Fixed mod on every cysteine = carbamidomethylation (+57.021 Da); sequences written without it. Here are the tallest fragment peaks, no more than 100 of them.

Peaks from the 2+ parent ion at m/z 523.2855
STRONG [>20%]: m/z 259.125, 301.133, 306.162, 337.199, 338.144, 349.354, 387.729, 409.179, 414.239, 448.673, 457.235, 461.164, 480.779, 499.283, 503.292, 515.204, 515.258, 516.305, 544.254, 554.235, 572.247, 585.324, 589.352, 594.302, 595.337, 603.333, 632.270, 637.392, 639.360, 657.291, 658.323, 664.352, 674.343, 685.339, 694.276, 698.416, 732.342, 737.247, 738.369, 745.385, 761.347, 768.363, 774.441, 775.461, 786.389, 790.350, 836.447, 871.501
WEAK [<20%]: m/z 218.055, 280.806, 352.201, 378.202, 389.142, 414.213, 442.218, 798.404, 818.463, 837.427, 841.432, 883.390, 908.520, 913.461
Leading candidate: SSPHYITLK, probability 0.99
Modified residues: none
Formula: C48H76N12O14
Mass error: -3.8 ppm
Intensity explained: 36%
Cleavages seen: 6 of 8
Residues the ladder does not order: L8-K9
Fragment annotation:
| m/z | ion |
|---|---|
| 637.392 | y5 |
| 774.441 | y6 |
| 387.729 | y6^2+ |
| 871.501 | y7 |
| 409.179 | b4 |
| 572.247 | b5 |
| 685.339 | b6 |
| 786.389 | b7 |
| 554.235 | b5-18 |
| 768.363 | b7-18 |
| 544.254 | a5 |
| 378.202 | int(YIT) |
| 414.213 | int(HYI) |
| 515.258 | int(HYIT) |

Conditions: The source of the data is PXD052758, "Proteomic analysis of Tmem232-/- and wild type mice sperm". The sample originates from Mus musculus. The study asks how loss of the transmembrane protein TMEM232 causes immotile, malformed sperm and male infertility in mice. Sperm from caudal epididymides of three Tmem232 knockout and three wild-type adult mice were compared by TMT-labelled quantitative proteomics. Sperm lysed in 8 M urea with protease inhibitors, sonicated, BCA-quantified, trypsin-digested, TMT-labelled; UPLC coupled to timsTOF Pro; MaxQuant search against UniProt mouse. The digest was prepared with trypsin. Instrument for these spectra: timsTOF Pro. Processing: isotope clusters collapsed and converted to charge 1; other peaks left as measured.